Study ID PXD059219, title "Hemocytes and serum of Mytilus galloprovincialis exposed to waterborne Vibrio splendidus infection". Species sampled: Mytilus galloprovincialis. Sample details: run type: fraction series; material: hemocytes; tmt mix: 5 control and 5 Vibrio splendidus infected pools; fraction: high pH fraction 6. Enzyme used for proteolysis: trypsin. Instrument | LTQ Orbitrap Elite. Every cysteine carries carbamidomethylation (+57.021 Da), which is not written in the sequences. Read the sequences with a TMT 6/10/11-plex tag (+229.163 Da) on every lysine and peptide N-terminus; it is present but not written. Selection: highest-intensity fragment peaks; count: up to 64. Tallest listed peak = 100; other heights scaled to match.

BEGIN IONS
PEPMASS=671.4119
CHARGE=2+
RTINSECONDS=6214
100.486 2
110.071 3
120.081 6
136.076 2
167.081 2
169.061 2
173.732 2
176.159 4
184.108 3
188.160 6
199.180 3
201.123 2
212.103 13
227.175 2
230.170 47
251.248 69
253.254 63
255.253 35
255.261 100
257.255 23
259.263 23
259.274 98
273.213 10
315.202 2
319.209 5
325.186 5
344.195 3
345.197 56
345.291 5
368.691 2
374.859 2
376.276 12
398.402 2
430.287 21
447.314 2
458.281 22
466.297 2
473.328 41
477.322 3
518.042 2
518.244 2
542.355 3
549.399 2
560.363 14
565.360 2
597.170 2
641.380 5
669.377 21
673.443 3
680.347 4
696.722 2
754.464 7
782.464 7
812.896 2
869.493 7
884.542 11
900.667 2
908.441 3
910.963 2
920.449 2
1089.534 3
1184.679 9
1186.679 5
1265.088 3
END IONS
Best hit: DLPNISPK (prob. 99%)
PTMs: only the fixed ones; Chemical formula: C55[13C]8H106N12[15N]2O17; Error: +1.7 ppm; Cleavages seen: 6 of 7; Taxon: Mytilus galloprovincialis; Neutral mass: 1340.809 Da
Identified fragments: {"376.276": "y1", "473.328": "y2", "560.363": "y3", "673.443": "y4", "884.542": "y6", "345.197": "b1", "458.281": "b2", "669.377": "b4", "782.464": "b5", "869.493": "b6", "542.355": "y3-18", "430.287": "a2", "641.380": "a4", "754.464": "a5", "325.186": "internal LPN", "230.170": "cleaved tag"}